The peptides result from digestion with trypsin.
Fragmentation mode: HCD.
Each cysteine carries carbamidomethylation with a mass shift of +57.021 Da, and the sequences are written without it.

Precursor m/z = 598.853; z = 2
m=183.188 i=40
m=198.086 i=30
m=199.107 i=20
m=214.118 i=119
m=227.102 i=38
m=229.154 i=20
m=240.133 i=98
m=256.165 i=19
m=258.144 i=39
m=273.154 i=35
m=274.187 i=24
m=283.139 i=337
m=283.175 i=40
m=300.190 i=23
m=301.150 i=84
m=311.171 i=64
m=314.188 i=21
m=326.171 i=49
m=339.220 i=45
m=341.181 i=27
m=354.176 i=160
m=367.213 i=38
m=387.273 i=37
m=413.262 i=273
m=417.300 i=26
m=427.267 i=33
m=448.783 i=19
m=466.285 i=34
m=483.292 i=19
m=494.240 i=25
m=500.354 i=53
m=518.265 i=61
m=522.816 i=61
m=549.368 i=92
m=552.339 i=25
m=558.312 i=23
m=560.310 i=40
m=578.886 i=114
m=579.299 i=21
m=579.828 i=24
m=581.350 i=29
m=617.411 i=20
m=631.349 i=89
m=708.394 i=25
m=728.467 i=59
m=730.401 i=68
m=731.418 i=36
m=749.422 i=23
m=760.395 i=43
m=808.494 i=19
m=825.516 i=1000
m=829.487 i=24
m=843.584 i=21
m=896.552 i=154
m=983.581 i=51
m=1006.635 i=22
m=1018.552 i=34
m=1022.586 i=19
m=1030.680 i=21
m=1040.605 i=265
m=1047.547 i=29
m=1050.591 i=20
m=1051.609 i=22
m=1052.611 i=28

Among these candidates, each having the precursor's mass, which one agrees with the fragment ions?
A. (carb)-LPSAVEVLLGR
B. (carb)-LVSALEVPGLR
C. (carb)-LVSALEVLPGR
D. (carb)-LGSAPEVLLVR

The answer is (carb)-LGSAPEVLLVR, option D. Ion types: b and y; matched: 3 for A, 3 for B, 3 for C and 13 for D.

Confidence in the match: 0.99
Assignments: y7 = 825.516, b3-H2O = 283.139, y7(2+) = 413.262, y10 = 1040.605, b4-H2O = 354.176, y8 = 896.552, b2 = 214.118, b3 = 301.150, y6 = 728.467, y4 = 500.354, y9 = 983.581, internal PEV = 326.171, internal PE = 227.102, y3 = 387.273, a3 = 273.154, internal PEVLL = 552.339, y2 = 274.187, internal PE-CO = 199.107, y8(2+) = 448.783, y9-H2O(2+) = 483.292, b10 = 1022.586, y7-NH3 = 808.494